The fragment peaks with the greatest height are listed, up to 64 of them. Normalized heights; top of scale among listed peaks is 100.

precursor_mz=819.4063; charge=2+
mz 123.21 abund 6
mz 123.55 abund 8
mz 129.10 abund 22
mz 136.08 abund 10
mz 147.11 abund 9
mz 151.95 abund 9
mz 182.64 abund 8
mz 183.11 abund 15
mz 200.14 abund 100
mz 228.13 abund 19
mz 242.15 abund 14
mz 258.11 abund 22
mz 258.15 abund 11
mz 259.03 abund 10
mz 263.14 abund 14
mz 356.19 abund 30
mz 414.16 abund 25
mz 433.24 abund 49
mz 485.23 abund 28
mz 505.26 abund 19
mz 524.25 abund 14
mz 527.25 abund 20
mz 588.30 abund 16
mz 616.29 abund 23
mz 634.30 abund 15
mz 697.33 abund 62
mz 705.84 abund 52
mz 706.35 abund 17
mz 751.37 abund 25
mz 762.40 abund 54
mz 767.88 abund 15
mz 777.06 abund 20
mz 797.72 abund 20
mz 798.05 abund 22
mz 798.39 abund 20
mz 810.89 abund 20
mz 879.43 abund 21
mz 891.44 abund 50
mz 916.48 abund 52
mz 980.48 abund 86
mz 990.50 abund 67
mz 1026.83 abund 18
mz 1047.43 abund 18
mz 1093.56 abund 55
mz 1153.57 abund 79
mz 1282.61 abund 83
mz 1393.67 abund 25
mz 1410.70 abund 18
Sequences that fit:
  NLQEYVEKETQEK 0.99
Elemental formula: C70H112N18O27; Theoretical neutral mass: 1636.7944 Da; Taxon: Homo sapiens; Neutral mass: 1636.798 Da
Peak assignments: y1-H2O = 129.10, immonium Y = 136.08, y1 = 147.11, a2 = 200.14, b2 = 228.13, internal-LQ = 242.15, internal-QE = 258.11, y2-H2O = 258.15, internal-YV = 263.14, b3 = 356.19, b4 = 485.23, y4 = 505.26, y5-H2O = 616.29, y5 = 634.30, y11-NH3++ = 697.33, y11++ = 705.84, y6 = 762.40, precursor-NH3++ = 810.89, y7 = 891.44, y8 = 990.50, y9 = 1153.57, y10 = 1282.61

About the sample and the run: Sample organism: Homo sapiens. The fragmentation method was HCD.